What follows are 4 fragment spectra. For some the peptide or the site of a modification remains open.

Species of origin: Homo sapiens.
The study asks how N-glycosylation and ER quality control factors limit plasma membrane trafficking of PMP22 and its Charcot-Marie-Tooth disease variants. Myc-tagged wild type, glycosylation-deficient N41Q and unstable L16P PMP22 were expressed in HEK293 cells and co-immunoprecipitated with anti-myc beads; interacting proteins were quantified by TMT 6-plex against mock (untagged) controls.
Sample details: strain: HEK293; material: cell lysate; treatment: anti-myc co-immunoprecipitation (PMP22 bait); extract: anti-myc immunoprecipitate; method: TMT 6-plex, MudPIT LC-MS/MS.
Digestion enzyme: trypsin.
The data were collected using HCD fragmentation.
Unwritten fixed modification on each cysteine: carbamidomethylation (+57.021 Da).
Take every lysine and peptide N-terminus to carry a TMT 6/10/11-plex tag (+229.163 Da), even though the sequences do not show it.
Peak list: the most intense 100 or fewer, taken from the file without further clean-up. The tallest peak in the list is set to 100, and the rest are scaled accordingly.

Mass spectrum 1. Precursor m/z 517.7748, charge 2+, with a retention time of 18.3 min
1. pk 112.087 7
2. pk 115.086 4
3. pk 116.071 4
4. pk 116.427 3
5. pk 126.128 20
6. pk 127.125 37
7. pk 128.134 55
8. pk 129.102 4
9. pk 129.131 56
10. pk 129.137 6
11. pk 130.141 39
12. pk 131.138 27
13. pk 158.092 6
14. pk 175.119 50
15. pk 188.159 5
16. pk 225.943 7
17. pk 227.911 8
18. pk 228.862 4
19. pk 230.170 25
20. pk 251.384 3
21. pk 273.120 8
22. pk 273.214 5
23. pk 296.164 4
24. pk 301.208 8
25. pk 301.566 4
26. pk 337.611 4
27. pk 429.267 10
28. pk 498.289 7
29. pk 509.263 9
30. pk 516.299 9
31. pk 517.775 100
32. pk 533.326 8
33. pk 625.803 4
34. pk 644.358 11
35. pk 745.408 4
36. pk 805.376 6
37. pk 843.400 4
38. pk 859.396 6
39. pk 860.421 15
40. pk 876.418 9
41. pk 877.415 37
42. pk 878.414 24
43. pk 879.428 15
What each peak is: 175.119 y1 | 301.208 b1 | 429.267 b2 | 644.358 b4 | 745.408 b5 | 158.092 y1-17 | 273.120 y2-17 | 498.289 b3-18 | 843.400 b6-17 | 273.214 a1 | 509.263 parent-17^2+ | 517.775 parent^2+ | 112.087 imm. R-17 | 230.170 whole tag | 126.128 reporter ion | 127.125 reporter ion | 128.134 reporter ion | 129.131 reporter ion | 129.137 reporter ion | 130.141 reporter ion | 131.138 reporter ion
ID: AQSQTDR
Estimated confidence: 0.80
Observed mass: 1033.535 Da

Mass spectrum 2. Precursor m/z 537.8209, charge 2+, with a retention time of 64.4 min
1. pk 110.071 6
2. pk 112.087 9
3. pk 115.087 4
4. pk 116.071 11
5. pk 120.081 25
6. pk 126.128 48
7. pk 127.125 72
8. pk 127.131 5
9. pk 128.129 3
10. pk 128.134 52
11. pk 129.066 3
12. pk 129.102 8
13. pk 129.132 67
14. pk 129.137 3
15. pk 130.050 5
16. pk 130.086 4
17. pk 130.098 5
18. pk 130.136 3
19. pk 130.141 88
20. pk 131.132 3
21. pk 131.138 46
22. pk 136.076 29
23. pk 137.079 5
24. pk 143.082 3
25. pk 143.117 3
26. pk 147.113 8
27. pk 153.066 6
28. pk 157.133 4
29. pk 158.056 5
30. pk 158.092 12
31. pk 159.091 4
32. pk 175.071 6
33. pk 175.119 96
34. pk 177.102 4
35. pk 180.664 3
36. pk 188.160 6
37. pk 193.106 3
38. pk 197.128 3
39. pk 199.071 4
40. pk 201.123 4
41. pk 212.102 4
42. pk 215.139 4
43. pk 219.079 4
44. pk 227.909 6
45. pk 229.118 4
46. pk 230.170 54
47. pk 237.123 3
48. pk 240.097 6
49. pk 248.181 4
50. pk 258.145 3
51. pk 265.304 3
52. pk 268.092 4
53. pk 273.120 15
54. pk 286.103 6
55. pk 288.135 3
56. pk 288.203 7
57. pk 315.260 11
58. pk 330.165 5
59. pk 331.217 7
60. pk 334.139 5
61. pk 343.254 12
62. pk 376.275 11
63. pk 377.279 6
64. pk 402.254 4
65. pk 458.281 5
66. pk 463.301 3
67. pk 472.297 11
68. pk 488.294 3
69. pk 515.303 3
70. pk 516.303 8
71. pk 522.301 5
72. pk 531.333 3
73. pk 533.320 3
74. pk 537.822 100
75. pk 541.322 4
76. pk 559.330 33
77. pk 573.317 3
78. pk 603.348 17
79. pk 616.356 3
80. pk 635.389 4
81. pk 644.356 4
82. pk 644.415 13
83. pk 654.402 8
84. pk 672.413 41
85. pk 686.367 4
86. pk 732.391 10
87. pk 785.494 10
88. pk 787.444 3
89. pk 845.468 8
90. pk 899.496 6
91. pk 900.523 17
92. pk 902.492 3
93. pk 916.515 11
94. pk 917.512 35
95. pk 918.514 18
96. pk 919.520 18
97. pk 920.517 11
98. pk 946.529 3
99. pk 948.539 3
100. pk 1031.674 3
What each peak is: 175.119 y1 | 603.348 y5 | 732.391 y6 | 343.254 b1 | 472.297 b2 | 559.330 b3 | 672.413 b4 | 785.494 b5 | 900.523 b6 | 158.092 y1-17 | 273.120 y2-17 | 541.322 b3-18 | 654.402 b4-18 | 315.260 a1 | 531.333 a3 | 644.415 a4 | 537.822 parent^2+ | 330.165 int. ESL | 112.087 imm. R-17 | 230.170 whole tag | 126.128 reporter ion | 127.125 reporter ion | 127.131 reporter ion | 128.129 reporter ion | 128.134 reporter ion | 129.132 reporter ion | 129.137 reporter ion | 130.136 reporter ion | 130.141 reporter ion | 131.132 reporter ion | 131.138 reporter ion
ID: IESLIDR
Estimated confidence: 0.70
Lower-ranked matches: IESLLDR (0.10)
The sequence fits with Ile and with Leu.
Observed mass: 1073.627 Da

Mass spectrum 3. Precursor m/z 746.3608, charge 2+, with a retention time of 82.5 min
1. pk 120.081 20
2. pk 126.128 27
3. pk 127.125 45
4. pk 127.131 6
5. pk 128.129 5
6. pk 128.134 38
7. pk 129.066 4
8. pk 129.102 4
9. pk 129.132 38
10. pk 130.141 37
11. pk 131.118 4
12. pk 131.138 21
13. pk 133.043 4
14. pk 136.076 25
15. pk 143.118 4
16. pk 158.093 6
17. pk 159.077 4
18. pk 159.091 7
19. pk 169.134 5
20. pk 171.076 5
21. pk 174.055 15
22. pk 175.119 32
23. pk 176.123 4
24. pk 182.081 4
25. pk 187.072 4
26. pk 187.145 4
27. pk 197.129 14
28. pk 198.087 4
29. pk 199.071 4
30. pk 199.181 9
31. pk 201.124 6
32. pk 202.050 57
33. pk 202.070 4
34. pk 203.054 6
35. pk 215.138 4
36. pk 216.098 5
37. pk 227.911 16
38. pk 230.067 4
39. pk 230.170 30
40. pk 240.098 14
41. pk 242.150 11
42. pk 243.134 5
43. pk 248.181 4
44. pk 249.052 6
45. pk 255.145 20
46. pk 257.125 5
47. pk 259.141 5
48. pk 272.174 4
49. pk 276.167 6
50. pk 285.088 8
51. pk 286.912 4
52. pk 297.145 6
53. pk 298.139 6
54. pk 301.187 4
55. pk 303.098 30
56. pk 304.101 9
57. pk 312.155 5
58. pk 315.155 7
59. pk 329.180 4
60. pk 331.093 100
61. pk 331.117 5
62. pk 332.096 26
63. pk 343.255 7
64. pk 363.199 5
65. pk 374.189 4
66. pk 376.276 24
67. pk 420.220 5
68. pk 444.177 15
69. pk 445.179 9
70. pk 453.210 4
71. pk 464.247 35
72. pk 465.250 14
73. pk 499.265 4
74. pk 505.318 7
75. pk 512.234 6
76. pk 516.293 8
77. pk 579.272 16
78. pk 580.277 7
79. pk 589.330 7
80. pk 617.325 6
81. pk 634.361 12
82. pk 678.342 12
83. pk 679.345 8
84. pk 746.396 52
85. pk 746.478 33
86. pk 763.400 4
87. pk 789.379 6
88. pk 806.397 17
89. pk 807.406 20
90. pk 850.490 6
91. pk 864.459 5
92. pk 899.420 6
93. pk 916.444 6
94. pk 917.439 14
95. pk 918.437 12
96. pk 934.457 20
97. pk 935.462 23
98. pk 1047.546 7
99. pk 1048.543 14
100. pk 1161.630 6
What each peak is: -
ID: unassigned
Observed mass: 1490.707 Da

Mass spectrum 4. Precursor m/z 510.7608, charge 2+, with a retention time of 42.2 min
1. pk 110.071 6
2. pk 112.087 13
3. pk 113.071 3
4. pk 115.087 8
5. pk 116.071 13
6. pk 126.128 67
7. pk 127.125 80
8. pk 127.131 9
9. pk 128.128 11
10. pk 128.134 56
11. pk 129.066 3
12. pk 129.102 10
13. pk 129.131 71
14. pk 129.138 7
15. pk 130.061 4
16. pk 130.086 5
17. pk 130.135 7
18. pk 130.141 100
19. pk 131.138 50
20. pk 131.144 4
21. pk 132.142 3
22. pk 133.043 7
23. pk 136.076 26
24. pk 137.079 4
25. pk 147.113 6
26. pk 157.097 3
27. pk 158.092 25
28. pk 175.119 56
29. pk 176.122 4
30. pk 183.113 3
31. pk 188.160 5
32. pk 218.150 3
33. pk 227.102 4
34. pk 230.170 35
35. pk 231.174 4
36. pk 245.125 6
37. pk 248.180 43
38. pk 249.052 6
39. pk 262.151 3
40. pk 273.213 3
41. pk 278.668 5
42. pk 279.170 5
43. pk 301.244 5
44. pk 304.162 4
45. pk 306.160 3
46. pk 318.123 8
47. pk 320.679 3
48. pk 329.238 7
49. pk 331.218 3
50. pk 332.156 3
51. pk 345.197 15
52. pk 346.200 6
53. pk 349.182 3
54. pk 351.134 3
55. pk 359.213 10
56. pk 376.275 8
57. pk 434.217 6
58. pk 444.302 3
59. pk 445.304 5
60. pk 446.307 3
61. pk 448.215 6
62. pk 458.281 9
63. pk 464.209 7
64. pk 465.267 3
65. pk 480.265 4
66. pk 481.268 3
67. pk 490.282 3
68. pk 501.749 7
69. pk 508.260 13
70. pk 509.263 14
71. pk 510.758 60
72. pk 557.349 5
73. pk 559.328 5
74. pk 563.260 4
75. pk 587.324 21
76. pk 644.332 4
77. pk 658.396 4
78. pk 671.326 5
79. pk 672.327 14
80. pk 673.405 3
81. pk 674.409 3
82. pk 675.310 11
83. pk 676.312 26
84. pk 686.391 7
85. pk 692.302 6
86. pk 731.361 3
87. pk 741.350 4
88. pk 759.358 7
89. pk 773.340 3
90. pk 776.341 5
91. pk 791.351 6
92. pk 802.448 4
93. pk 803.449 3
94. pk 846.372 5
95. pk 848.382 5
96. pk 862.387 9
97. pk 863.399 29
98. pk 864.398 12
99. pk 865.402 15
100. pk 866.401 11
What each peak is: 175.119 y1 | 262.151 y2 | 329.238 b1 | 458.281 b2 | 587.324 b3 | 158.092 y1-17 | 245.125 y2-17 | 301.244 a1 | 559.328 a3 | 510.758 parent^2+ | 112.087 imm. R-17 | 230.170 whole tag | 126.128 reporter ion | 127.125 reporter ion | 127.131 reporter ion | 128.128 reporter ion | 128.134 reporter ion | 129.131 reporter ion | 129.138 reporter ion | 130.135 reporter ion | 130.141 reporter ion | 131.138 reporter ion | 131.144 reporter ion | 132.142 reporter ion isotope | 176.122 y1 isotope | 231.174 whole tag isotope
ID: VEEGDSR
Estimated confidence: 0.70
Observed mass: 1019.507 Da